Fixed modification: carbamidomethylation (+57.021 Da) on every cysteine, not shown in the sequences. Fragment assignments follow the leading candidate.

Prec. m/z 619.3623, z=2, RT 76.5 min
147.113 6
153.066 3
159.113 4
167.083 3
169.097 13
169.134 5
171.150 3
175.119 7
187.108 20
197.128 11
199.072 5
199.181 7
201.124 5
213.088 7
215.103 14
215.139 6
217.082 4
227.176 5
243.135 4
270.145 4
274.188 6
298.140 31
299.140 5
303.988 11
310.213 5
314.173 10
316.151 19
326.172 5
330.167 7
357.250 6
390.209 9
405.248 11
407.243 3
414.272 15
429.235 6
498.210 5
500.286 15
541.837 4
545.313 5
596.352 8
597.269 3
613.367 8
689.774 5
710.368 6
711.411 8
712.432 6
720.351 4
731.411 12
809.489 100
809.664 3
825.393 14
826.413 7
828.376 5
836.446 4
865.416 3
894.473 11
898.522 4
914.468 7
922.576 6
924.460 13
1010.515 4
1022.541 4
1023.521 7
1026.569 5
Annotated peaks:
m/z 175.119: y1+
m/z 274.188: y2+
m/z 500.286: y4+
m/z 613.367: y5+
m/z 712.432: y6+
m/z 809.489: y7+
m/z 405.248: y7++
m/z 922.576: y8+
m/z 187.108: b2+
m/z 316.151: b3+
m/z 429.235: b4+
m/z 169.097: b2-H2O+
m/z 298.140: b3-H2O+
m/z 159.113: a2+
m/z 169.134: int(PV-CO)
m/z 197.128: int(PV)
m/z 199.072: int(SE-H2O)
m/z 215.139: int(EL-CO)
m/z 217.082: int(SE)
m/z 243.135: int(EL)
m/z 310.213: int(LPV)
m/z 326.172: int(PEV)
m/z 330.167: int(SEL)
Peptide: VSELPVIPEVR
Probability correct: 99%
Matched intensity: 53%; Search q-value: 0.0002; Species: Bos taurus; Measured neutral mass: 1236.710 Da; Order taken from the database: V1-S2, P8-E9
Probable second peptide in the scan: DVVVDLVCYR [z=2] - b2+ 215.103, b3+ 314.173, y3+ 498.210, y5+ 710.368, y6+ 825.393, y7+ 924.460

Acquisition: The sample originates from Bos taurus. Sample conditions: material: testes parenchyma. Protease used: trypsin. Fragmentation: HCD; instrument: Q Exactive.